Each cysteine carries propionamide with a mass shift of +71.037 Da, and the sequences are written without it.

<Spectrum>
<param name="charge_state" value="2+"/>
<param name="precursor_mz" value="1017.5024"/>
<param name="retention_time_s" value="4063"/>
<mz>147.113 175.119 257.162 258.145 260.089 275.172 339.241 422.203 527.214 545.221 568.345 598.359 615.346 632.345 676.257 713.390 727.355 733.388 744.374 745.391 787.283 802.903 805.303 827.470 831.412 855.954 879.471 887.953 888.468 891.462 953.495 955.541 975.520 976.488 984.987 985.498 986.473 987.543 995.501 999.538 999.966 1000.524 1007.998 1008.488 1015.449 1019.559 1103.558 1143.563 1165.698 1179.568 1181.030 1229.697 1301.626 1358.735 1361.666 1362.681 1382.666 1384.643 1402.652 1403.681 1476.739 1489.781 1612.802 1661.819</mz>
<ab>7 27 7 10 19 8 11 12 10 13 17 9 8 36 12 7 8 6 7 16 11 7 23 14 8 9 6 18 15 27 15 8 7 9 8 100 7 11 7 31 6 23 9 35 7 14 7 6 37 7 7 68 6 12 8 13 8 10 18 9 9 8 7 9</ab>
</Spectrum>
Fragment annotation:
985.498 precursor-CH4SO++
1229.697 y11
1165.698 y11-CH4SO
632.345 y5
1008.488 precursor-H2O++
891.462 y8
805.303 b8
260.089 b3
1402.652 b14
887.953 y16++
568.345 y5-CH4SO
745.391 y13++
1019.559 y9
545.221 b6
1358.735 y12
676.257 b7
422.203 y3
339.241 internal-PLK
787.283 b8-H2O
258.145 y2-NH3
527.214 b6-H2O
1384.643 b14-H2O
598.359 internal-PLKGTT
855.954 y16-CH4SO++
1661.819 y15
275.172 y2
1489.781 y13
831.412 y15++
615.346 y11++
257.162 y2-H2O
1015.449 b10
147.113 y1
802.903 y14++
1612.802 b16
713.390 y13-CH4SO++
1301.626 b13
733.388 y6
Potential peptides: {"SGDLGDMEPLKGTTPLM[+15.9949]QK": "confident"}
PTMs: oxidation on M17
Formula: C85H144N22O31S2
Monoisotopic mass: 2032.9809 Da
Error: +4.6 ppm
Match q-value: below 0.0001
Taxon: Homo sapiens
Measured neutral mass: 2032.990 Da
Order not shown by the fragments: S1-D3, P9-L10, G12-T13, P15-L16

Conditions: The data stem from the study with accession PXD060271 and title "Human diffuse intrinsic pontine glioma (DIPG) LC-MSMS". This one is from Homo sapiens. Cleavage enzyme: trypsin. Spectra were acquired by HCD fragmentation; the instrument was Q Exactive HF.